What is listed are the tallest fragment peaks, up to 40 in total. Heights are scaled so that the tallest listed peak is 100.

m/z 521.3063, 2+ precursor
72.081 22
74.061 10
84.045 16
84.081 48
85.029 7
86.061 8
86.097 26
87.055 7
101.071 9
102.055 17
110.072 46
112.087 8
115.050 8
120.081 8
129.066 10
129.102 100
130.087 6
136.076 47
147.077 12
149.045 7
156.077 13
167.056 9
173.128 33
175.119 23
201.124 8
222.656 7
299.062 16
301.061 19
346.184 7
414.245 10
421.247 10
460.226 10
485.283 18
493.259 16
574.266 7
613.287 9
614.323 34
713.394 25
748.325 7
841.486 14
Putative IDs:
1. TVKVEAPAAR: 99%
Modifications: none
Theoretical neutral mass: 1040.5978 Da
Mass error: +0.2 ppm
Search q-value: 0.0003
Order not fixed by the main ion series: T1-V2, P7-A9
Interpreted peaks:
72.081  Imm-V
74.061  a1
84.045  Imm-E-H2O
84.081  Imm-K-NH3
102.055  Imm-E
112.087  Imm-R-NH3
173.128  a2
175.119  y1
201.124  b2
414.245  y4
421.247  y8^2
485.283  y5
614.323  y6
713.394  y7
841.486  y8

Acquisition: Proteins were proteolysed with trypsin. How were the spectra acquired? On Q Exactive, using HCD.